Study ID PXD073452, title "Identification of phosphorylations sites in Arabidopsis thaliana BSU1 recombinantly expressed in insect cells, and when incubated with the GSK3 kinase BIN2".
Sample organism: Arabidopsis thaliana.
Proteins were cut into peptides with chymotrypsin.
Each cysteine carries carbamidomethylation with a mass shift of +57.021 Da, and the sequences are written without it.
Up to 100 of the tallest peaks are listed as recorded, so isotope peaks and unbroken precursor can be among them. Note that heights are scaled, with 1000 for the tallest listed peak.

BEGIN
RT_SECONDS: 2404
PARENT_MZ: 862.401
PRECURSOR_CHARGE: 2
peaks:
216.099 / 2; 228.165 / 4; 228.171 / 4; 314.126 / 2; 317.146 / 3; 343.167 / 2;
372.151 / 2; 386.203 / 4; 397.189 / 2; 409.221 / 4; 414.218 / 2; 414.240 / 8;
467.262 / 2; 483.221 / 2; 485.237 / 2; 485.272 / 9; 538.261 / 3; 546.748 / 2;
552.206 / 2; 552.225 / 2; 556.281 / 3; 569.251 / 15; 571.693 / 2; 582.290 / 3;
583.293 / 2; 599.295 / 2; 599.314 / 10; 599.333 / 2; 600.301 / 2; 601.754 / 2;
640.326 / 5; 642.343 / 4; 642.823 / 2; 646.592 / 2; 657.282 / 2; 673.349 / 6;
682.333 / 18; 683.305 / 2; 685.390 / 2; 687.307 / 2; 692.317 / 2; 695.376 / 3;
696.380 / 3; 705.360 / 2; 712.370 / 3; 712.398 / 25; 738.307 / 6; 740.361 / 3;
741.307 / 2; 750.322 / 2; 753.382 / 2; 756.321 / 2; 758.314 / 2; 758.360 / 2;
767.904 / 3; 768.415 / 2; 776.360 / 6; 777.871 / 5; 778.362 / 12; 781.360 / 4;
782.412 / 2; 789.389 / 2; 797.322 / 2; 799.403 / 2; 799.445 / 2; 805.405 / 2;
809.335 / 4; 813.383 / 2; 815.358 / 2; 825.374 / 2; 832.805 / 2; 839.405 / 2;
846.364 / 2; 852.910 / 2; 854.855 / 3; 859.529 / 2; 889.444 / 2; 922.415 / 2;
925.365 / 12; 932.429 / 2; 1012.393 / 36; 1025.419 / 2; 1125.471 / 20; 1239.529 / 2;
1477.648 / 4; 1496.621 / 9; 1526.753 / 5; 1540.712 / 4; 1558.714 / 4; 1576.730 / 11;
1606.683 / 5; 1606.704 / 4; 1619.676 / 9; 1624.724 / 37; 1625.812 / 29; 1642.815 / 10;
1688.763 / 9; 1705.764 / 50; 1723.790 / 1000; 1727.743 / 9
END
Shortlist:
- VKGEANISY(+79.97)ICSRF	90%
PTMs: phosphorylation on Y9
Formula: C72H115N20O25PS
Residues the ladder does not order: G3-E4, S12-R13
Interpreted peaks: parent at 1723.790 | y13 at 1624.724 | y7 at 1012.393 | b7 at 712.398 | y8 at 1125.471 | y5 at 682.333 | y4 at 569.251 | y6 at 925.365 | b6 at 599.314 | b5 at 485.272 | y12 at 1496.621 | b4 at 414.240 | b13-H2O at 1540.712 | b13 at 1558.714 | y3 at 409.221 | b2 at 228.171 | y13-H2O at 1606.704 | b7-NH3 at 695.376 | b6-NH3 at 582.290 | b7-NH3 isotope at 696.380 | y4-NH3 at 552.225 | b6-NH3 isotope at 583.293 | y9 at 1239.529 | b8-NH3 at 782.412 | b5-H2O at 467.262 | b9-NH3 at 1025.419